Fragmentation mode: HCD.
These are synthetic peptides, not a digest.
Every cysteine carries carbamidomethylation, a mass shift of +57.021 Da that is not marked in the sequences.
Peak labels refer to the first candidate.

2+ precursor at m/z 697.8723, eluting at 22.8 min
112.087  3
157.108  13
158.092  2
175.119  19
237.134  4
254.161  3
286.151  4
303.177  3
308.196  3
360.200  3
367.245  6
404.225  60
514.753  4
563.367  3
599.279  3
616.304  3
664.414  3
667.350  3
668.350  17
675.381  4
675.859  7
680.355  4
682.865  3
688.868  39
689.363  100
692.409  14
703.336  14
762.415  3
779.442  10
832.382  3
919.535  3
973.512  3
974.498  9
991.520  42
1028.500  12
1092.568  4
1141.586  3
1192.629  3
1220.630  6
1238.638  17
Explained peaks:
mz,ion
112.09,imm(R-NH3)
157.11,y1-H2O
158.09,y1-NH3
175.12,y1
237.13,b2-NH3
254.16,b2
286.15,y2-NH3
303.18,y2
308.20,int. PLP
367.25,b3
404.23,y3
514.75,y9²⁺
563.37,b5
599.28,y5-NH3
616.30,y5
664.41,a6
675.38,b6-NH3
688.87,prec-H2O²⁺
689.36,prec-NH3²⁺
692.41,b6
703.34,y6
762.42,b7-NH3
779.44,b7
832.38,y7
973.51,b9-H2O
974.50,b9-NH3
991.52,b9
1028.50,y9
1092.57,b10
1141.59,y10
1192.63,a11
1220.63,b11
1238.64,y11
Likeliest peptide: RPLPVESPDTQR
Reliability: 99%
Monoisotopic mass: 1393.7314 Da
Intensity explained: 91%
Bonds covered: 9 of 11